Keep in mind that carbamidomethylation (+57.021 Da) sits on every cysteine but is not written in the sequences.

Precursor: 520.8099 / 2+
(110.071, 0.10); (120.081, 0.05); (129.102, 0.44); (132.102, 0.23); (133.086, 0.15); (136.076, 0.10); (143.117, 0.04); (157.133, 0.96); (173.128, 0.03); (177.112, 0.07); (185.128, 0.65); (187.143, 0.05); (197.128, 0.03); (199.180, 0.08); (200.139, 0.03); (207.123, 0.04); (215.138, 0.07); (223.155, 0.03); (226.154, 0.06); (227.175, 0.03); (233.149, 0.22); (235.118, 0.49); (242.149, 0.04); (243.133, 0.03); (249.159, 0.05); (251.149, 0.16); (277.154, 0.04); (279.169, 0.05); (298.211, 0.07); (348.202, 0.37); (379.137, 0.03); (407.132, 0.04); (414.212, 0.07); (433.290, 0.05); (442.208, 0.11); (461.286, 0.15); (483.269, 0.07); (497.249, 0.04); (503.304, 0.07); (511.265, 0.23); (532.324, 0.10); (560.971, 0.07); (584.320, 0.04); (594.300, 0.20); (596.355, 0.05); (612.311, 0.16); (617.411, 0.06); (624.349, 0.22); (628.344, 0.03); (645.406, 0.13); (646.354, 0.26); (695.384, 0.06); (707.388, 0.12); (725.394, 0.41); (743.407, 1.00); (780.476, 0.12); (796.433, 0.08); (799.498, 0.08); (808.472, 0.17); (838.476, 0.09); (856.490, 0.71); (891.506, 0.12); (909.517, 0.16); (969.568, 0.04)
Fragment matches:
132.102,y1
233.149,y2
646.354,y5
743.407,y6
856.490,y7
969.568,y8
185.128,b2
298.211,b3
532.324,b5
645.406,b6
808.472,b7
909.517,b8
215.138,y2-H2O
628.344,y5-H2O
725.394,y6-H2O
838.476,y7-H2O
891.506,b8-H2O
157.133,a2
617.411,a6
780.476,a7
199.180,LL-CO internal
207.123,PH-CO internal
223.155,HL-CO internal
227.175,LL internal
235.118,PH internal
249.159,LY-CO internal
251.149,HL internal
277.154,LY internal
348.202,LPH internal
414.212,HLY internal
461.286,LLPH internal
511.265,PHLY internal
612.311,PHLYT internal
110.071,imm. H
136.076,imm. Y
Sequence: ALLPHLYTL (prob. 99%)
Mods: none
Theoretical neutral mass: 1039.6066 Da
Mass error: -1.3 ppm
Matched intensity: 76%
Neutral mass: 1039.605 Da

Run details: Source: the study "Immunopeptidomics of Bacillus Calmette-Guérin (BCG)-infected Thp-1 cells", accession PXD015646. Recorded for this sample: organism: Homo sapiens infected with Mycobacterium bovis BCG; strain: THP-1; material: macrophage-like cells (PMA-differentiated); treatment: infection with BCG-GFP; extract: HLA class I-bound peptides (W6/32 immunoprecipitation); fraction: pooled even HPLC fractions. Measurement was carried out with no protease digestion. Acquisition was done on Orbitrap Fusion Lumos.